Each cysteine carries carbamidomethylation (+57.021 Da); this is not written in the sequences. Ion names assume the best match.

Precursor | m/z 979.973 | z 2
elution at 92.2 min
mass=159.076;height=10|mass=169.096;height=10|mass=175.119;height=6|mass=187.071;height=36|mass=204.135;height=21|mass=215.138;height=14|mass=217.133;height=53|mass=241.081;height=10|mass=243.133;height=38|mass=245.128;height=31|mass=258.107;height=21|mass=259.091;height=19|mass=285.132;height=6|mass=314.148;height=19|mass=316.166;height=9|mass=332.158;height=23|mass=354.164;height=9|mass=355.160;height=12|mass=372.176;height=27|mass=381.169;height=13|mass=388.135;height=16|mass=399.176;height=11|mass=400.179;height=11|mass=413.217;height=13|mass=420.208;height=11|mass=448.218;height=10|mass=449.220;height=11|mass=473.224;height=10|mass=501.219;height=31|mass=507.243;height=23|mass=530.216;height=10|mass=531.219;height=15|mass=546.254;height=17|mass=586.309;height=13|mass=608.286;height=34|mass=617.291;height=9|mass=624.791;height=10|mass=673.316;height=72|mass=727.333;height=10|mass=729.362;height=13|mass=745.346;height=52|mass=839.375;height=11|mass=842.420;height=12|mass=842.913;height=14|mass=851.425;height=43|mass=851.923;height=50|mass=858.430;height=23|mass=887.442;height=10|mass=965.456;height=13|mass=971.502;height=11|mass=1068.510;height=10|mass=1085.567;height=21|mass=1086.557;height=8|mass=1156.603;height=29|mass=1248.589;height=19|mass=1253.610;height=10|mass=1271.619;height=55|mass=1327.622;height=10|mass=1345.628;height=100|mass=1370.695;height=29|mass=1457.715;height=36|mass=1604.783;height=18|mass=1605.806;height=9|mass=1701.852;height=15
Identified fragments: {"1271.619": "y12", "217.133": "internal PF-CO", "745.346": "y7", "851.923": "y16^2 iso1", "851.425": "y16^2", "1457.715": "y14", "187.071": "b2", "608.286": "y6", "245.128": "internal PF", "1370.695": "y13", "1156.603": "y11", "858.430": "y8", "507.243": "y5", "332.158": "internal PFS", "1085.567": "y10", "258.107": "b3", "204.135": "y2", "314.148": "internal PFS-H2O", "1604.783": "y15", "546.254": "internal PFSVD", "1701.852": "y16", "842.913": "y16-NH3^2", "729.362": "y14^2", "355.160": "b4", "842.420": "y16-H2O^2", "971.502": "y9", "400.179": "internal VDAN", "420.208": "y4", "169.096": "internal AP", "727.333": "y7-H2O", "1253.610": "y12-H2O", "159.076": "a2", "316.166": "internal APF", "617.291": "internal PFSVDA"}
Top candidate: GEAPFSVDANLLHTSSEGK
Certainty: confident, 99%
Modified residues: none
Chemical formula: C84H131N23O31
Calculated monoisotopic mass: 1957.9381 Da
Backbone bonds with an ion: 15 of 18
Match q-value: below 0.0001
Protein match: Argininosuccinate synthase (argG, Q5LWG3)
Protein's organism: Ruegeria pomeroyi
Neutral mass: 1957.931 Da
Likely also present: LEEELPPADTDELTQMK [z=2] - b2 243.133, b3 372.176, b4 501.219, y8 965.456, y12 1345.628

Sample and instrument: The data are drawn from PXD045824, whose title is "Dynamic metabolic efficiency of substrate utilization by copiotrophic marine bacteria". Organisms in this study: Alteromonas macleodii and Ruegeria pomeroyi DSS-3. Sample conditions: strain: DSS-3; material: cells; medium: acetate. Digestion protease: trypsin. Instrument for these spectra: Orbitrap Fusion.